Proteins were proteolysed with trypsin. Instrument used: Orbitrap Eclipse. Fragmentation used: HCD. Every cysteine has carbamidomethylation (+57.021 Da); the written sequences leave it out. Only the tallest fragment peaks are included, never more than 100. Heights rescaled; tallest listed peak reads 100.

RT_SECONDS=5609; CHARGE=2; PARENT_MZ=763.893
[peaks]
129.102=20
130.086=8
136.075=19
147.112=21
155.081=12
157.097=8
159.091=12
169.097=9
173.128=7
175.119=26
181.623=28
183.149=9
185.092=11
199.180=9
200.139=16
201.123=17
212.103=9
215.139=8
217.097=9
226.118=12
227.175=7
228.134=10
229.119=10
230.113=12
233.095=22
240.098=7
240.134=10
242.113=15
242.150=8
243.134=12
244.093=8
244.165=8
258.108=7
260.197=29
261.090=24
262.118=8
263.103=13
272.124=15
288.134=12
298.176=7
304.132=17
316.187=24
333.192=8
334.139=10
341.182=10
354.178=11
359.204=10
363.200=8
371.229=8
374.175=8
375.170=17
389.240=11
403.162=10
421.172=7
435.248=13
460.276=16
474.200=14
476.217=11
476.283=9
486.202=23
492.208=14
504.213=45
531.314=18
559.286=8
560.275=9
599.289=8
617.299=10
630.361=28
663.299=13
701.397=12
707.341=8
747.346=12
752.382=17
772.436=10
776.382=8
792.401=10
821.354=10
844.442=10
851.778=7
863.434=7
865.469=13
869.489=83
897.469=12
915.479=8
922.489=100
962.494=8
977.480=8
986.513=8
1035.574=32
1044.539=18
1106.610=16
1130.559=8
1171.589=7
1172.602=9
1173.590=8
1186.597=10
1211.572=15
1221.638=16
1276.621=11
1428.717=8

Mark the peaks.
147.112 = y1+ +K | 260.197 = y2+ +I | 460.276 = y4+ +EA | 752.382 = y6+ +YE | 865.469 = y7+ +L | 922.489 = y8+ +G | 1035.574 = y9+ +I | 1106.610 = y10+ +A | 1221.638 = y11+ +D | 421.172 = b4+ | 492.208 = b5+ +A | 129.102 = y1-H2O+ | 130.086 = y1-NH3+ | 288.134 = b3-H2O+ | 403.162 = b4-H2O+ | 474.200 = b5-H2O+ | 242.150 = int. AIG | 334.139 = int. FDA | 136.075 = Y immonium

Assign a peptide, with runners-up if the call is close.
1. GTFDAIGLYEEAIK	0.95

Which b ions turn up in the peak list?
b4 and b5.

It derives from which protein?
Cytoskeleton associated protein 2-like (Ckap2l, A0A8C2QFQ2), residues 599 to 612.

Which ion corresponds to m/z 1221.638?
That's y11+ at m/z 1221.638, in other words the last 11 residues (DAIGLYEEAIK), charge 1+.